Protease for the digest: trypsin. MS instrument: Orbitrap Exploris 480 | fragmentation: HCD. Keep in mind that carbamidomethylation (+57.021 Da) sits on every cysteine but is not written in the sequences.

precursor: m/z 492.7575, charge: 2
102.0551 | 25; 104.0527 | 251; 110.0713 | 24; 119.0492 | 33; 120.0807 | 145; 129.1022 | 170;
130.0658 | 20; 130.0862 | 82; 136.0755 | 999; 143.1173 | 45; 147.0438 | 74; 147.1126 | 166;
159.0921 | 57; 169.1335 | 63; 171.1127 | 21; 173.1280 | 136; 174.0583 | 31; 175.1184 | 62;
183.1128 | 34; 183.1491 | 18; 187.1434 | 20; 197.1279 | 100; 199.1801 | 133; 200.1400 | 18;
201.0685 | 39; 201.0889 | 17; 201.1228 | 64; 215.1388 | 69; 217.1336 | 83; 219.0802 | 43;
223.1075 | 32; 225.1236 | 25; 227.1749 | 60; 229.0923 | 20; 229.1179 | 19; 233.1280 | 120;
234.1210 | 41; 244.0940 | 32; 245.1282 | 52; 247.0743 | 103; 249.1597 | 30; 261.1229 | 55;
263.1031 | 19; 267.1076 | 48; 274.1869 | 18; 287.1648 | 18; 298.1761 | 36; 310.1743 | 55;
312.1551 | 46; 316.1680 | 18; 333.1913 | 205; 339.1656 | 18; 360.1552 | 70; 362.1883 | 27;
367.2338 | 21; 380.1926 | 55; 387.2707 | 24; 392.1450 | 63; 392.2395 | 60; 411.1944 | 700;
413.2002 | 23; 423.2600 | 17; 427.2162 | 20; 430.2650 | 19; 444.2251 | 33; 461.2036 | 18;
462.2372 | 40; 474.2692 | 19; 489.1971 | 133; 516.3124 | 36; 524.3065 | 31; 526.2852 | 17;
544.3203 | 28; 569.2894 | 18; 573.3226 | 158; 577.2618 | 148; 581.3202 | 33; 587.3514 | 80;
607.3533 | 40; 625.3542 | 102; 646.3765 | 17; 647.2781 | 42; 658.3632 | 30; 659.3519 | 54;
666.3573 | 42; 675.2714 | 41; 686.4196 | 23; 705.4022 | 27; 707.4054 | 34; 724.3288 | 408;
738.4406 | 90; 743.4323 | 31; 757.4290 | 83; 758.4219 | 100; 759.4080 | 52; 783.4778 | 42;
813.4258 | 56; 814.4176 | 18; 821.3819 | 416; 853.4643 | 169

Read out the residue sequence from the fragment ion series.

Precursor (2+) at m/z 492.7575: neutral mass 983.500 Da.

y-ion series, C-terminus onward, starting at 19.018 (water plus a proton):
y1 147.1126: +128.0948 = K
y2 310.1743: +163.0617 = Y
y3 423.2600: +113.0857 = L/I
y4 524.3065: +101.0465 = T
y5 625.3542: +101.0477 = T
y6 738.4406: +113.0864 = L/I
y7 853.4643: +115.0237 = D
Step from the last y ion to MH+: 131.04 = M

b series (read from the N-terminus; start 1.007, a proton):
b2 247.0743: +246.0670 = a gap that may be D + M (this step gives no order)
b3 360.1552: +113.0809 = L/I
b4 461.2036: +101.0484 = T

MDITTLYK is the matched peptide, and its calculated mass is 983.500 Da. These steps cannot tell L from I.

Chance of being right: 99%
Fragment annotation: 104.05 = imm. M, 129.10 = y1-H2O, 130.09 = y1-NH3, 136.08 = imm. Y, 147.11 = y1, 219.08 = a2, 247.07 = b2, 310.17 = y2, 360.16 = b3, 423.26 = y3, 461.20 = b4, 524.31 = y4, 625.35 = y5, 738.44 = y6, 853.46 = y7
Likely interfering peptide: YPFDEWK (2+), giving 261.12 = b2, 333.19 = y2, 462.24 = y3, 577.26 = y4, 724.33 = y5, 821.38 = y6